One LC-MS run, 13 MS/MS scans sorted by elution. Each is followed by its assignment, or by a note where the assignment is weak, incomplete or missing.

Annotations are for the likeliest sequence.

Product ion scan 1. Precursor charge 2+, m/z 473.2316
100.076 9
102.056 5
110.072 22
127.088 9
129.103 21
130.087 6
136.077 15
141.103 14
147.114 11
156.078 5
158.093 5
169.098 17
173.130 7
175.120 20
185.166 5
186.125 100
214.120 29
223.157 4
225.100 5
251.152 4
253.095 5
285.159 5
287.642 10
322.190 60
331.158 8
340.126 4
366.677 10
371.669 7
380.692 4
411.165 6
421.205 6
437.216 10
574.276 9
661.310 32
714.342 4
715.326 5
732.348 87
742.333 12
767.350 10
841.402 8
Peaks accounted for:
y1 +R	175.120
y2 +F	322.190
y3 +D	437.216
y4 +H	574.276
y4²⁺	287.642
y5 +S	661.310
y5²⁺	331.158
y6 +A	732.348
y6²⁺	366.677
b2 +NV	214.120
b3 +A	285.159
y1-NH3	158.093
y6-H2O	714.342
y6-NH3	715.326
a2	186.125
internal SH	225.100
internal HD	253.095
internal SHD	340.126
internal ASHD	411.165
Imm-H	110.072
Interpretation: NVASHDFR
P(correct): 99%
PTMs: none
Backbone bonds with an ion: 6 of 7
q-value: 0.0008
Source protein: Egg-specific protein (693022, Q17219)
Termini: one end was not made by the enzyme

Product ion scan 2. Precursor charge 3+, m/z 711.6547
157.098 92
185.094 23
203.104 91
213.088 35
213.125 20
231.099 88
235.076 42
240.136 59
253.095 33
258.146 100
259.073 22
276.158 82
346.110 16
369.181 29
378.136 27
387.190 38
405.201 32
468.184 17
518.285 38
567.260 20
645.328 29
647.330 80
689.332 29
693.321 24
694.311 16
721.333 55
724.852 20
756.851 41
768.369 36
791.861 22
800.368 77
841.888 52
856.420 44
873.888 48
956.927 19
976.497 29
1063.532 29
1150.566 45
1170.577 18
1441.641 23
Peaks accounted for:
y2 +EK	276.158
y3 +E	405.201
y3²⁺	203.104
y4 +L	518.285
y5 +E	647.330
y8 +SNK	976.497
y9 +S	1063.532
y10 +S	1150.566
y2-H2O	258.146
y3-H2O	387.190
Interpretation: C[Carbamidomethyl]AEM[Oxidation]SAVSMSSSNKELEEK
P(correct): 60%
Also possible: C[Carbamidomethyl]AEMSAVSM[Oxidation]SSSNKELEEK, 25%
Same sequence; the site is what is uncertain.
Source protein: Low molecular mass lipoprotein PBMHPC-23 (P09338)

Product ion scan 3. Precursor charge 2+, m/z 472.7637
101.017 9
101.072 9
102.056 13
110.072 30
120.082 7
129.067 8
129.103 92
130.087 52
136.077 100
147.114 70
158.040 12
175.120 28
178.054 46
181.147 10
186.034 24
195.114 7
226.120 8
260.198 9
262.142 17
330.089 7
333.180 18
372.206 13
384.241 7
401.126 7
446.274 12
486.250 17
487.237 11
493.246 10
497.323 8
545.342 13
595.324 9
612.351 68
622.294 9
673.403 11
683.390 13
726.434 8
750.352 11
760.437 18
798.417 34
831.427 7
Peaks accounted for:
y1 +K	147.114
y2 +D	262.142
y3 +A	333.180
b3 +RNI	384.241
b4 +L	497.323
b5 +N[Deamidated]	612.351
b6 +A	683.390
b7 +D	798.417
y1-H2O	129.103
y1-NH3	130.087
b5-NH3	595.324
Interpretation: RNILN[Deamidated]ADK
P(correct): 99%
PTMs: deamidation on N5
Backbone bonds with an ion: 5 of 7
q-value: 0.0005

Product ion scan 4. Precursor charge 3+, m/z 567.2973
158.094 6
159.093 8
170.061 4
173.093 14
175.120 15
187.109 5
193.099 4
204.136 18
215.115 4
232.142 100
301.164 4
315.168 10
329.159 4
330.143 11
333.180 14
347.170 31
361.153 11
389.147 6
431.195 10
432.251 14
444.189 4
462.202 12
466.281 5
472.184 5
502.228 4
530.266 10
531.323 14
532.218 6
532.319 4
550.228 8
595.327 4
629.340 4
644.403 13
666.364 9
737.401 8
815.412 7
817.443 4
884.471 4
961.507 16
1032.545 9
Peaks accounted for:
y3 +YRK	466.281
y4 +E	595.327
y5 +A	666.364
y6 +A	737.401
y7 +F	884.471
b5	629.340
b7 +AD	815.412
Imm-W	159.093
Interpretation: KVWSQADFAAEYRK via the M+1 peak
P(correct): 90%
PTMs: none
Backbone bonds with an ion: 6 of 13
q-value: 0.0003
Source protein: Rab proteins geranylgeranyltransferase component A (101740100, A0A8R1WKF3)

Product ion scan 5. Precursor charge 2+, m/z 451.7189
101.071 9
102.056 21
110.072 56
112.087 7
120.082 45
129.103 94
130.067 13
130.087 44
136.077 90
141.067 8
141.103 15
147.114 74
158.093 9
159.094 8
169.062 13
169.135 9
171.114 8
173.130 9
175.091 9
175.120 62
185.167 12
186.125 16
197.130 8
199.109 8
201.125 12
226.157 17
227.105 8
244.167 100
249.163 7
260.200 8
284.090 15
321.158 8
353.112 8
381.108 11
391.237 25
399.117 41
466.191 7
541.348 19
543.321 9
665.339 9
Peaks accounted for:
y1 +K	147.114
y2 +P	244.167
y3 +F	391.237
b2 +[Glu->pyro-Glu]-EG	169.062
b3 +D	284.090
b4 +D	399.117
y1-H2O	129.103
y1-NH3	130.087
y2-H2O	226.157
b4-H2O	381.108
a2	141.067
Imm-E	102.056
Imm-F	120.082
Interpretation: [Glu->pyro-Glu]-EGDDLFPK
P(correct): 75%

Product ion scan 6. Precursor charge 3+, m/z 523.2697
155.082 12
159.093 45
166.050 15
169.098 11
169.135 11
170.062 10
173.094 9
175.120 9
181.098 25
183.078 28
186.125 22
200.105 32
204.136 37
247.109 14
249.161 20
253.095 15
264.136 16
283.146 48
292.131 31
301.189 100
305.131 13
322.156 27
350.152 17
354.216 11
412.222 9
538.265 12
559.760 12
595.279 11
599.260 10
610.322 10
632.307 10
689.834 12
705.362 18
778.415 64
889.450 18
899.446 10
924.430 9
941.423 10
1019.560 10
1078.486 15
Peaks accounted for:
y4	610.322
y6 +PA	778.415
y8 +LQ	1019.560
b2 +AQ	200.105
y7-NH3	889.450
b2-NH3	183.078
internal PAK[Carbamidomethyl]	354.216
internal PAK[Carbamidomethyl]YD	632.307
Imm-W	159.093
Interpretation: AQWYLQPAK[Carbamidomethyl]YDK
P(correct): 25%
Also possible: AQWYLQPAKYDK[Carbamidomethyl], 10%
Same sequence; the site is what is uncertain.

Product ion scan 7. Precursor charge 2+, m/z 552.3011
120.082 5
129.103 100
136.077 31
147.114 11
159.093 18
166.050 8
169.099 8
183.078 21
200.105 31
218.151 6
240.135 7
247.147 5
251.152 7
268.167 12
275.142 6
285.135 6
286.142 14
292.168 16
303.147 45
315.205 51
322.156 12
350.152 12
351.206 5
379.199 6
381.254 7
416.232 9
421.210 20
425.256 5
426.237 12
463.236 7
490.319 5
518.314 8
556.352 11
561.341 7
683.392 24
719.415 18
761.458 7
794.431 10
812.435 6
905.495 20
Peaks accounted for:
y2 +HF	303.147
y3 +I	416.232
y6 +PAV	683.392
y7 +E	812.435
b2 +YK	292.168
b3 +E	421.210
y2-H2O	285.135
y7-H2O	794.431
b2-NH3	275.142
internal PAV	268.167
internal PAVI	381.254
internal KEPA	426.237
internal PAVIH	518.314
Imm-F	120.082
Imm-Y	136.077
Interpretation: YKEPAVIHF
P(correct): 95%
PTMs: none
Backbone bonds with an ion: 4 of 8
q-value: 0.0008
Termini: one end was not made by the enzyme

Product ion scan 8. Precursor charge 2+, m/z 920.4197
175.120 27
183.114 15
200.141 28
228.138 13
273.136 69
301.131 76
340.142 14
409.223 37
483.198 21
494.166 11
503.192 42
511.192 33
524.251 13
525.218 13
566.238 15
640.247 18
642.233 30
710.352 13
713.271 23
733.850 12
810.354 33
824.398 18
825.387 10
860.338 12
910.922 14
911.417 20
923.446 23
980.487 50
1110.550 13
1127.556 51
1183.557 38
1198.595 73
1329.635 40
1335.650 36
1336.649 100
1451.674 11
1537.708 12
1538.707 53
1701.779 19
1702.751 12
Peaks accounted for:
y4	525.218
y5 +D	640.247
y7 +GI	810.354
y8 +L	923.446
y10 +PY	1183.557
b2 +QV	228.138
b5-H2O	524.251
a2	200.141
prec-H2O²⁺	911.417
Interpretation: QVAENN[Deamidated]PYLGIDC[Carbamidomethyl]MSK
P(correct): 75%
Also possible: QVAEN[Deamidated]NPYLGIDC[Carbamidomethyl]MSK, 10%
Same sequence; the site is what is uncertain.
Source protein: T-complex protein 1 subunit epsilon (101743807, A0A8R1WPM8)

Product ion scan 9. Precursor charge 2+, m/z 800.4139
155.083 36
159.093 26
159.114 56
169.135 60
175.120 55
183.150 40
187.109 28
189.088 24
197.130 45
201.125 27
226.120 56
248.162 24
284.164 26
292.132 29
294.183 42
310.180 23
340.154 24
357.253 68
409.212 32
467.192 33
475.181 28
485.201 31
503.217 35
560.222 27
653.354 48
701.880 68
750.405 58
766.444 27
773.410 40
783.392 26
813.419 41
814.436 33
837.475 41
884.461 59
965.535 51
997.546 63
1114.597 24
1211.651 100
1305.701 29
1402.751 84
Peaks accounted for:
y2 +FK	294.183
y3 +D	409.212
y7	813.419
y8 +A	884.461
y9 +I	997.546
b5	503.217
b5-H2O	485.201
Interpretation: ETGNTVIAGAYIDFK via the M+1 peak
P(correct): 90%
PTMs: none
Backbone bonds with an ion: 6 of 14
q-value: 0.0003
Source protein: Peroxisomal multifunctional enzyme type 2 (101745499, A0A8R2AN00)

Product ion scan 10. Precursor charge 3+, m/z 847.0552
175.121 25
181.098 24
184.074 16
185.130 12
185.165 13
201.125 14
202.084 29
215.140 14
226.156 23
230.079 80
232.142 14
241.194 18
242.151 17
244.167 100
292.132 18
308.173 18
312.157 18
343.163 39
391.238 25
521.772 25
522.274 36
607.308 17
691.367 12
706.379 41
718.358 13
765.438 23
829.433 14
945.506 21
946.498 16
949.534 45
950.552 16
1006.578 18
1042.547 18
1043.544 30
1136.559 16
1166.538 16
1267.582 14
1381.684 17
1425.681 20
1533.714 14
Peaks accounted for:
y2 +PK	244.167
y8	949.534
b2 +ND	230.079
b3 +L	343.163
y2-H2O	226.156
a2	202.084
Interpretation: NDLTTFNYC[Carbamidomethyl]GC[Carbamidomethyl]GWPQHMLVPK via the M+1 peak
P(correct): 60%

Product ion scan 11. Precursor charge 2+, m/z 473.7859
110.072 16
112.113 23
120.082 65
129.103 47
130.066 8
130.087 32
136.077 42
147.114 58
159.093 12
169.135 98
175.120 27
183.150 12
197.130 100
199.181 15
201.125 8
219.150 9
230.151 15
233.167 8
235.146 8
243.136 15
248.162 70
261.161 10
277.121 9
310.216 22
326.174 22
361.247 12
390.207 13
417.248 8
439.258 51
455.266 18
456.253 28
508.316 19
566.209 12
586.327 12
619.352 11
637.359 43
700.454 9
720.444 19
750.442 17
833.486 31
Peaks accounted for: none made
Interpretation: none found

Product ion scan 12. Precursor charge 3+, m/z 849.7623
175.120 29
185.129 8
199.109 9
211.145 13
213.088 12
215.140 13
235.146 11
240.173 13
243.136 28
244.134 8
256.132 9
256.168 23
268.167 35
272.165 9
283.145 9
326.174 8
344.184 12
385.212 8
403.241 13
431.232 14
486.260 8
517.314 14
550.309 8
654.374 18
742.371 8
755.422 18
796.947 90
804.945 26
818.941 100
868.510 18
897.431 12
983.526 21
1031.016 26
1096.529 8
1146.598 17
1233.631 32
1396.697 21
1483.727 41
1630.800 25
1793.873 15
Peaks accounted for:
y1 +R	175.120
y4 +TLQ	517.314
y5 +H	654.374
y6 +T	755.422
y7 +L	868.510
y9 +YD	1146.598
y10 +S	1233.631
y11 +Y	1396.697
y12 +S	1483.727
y12²⁺	742.371
y13 +F	1630.800
y14 +Y	1793.873
y14²⁺	897.431
y17²⁺ +PGI	1031.016
b3 +AAL	256.168
b4 +E	385.212
b5 +T	486.260
internal AL	185.129
internal TP	199.109
internal LT	215.140
internal LE	243.136
internal TPG	256.132
internal PGI	268.167
internal LET-H2O	326.174
internal LET	344.184
internal PGIY	431.232
Interpretation: AALETPGIYFSYSYDLTHTLQR via the M+1 peak
P(correct): 99%
PTMs: none
Backbone bonds with an ion: 14 of 21
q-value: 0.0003
Source protein: Phosphatidylinositol-3-phosphatase SAC1 (A0A8R2R6M3)

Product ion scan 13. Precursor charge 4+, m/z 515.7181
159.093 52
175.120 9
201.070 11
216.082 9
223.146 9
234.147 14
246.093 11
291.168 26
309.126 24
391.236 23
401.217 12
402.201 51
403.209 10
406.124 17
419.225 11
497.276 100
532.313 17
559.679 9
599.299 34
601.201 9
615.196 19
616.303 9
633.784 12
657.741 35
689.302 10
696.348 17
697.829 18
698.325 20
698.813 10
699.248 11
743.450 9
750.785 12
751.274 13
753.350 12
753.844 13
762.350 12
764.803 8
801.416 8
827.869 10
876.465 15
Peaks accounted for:
y2 +SK	234.147
y3 +G	291.168
y4 +Q	419.225
y10²⁺	616.303
y11²⁺ +Y	697.829
y12²⁺ +E	762.350
y13²⁺ +M	827.869
b2 +MN	246.093
b3 +C[Carbamidomethyl]	406.124
y4-H2O	401.217
y4-NH3	402.201
y12-H2O²⁺	753.350
y12-NH3²⁺	753.844
Imm-W	159.093
y11²⁺ isotope	698.325
Interpretation: MNC[Carbamidomethyl]MEYAYQLW[Trp->Kynurenin]M[Oxidation]QGSK
P(correct): 80%

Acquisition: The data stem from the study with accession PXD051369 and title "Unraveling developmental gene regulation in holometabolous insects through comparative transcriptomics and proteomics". Species of origin: Bombyx mori. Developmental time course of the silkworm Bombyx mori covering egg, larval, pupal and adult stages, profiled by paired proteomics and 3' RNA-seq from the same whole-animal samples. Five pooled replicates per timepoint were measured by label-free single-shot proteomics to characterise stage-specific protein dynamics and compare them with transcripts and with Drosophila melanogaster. Recorded for this sample: material: whole animal; time: egg, freshly laid (white); stage: egg. Digestion enzyme: trypsin. Data were collected with HCD fragmentation on Orbitrap Exploris 480.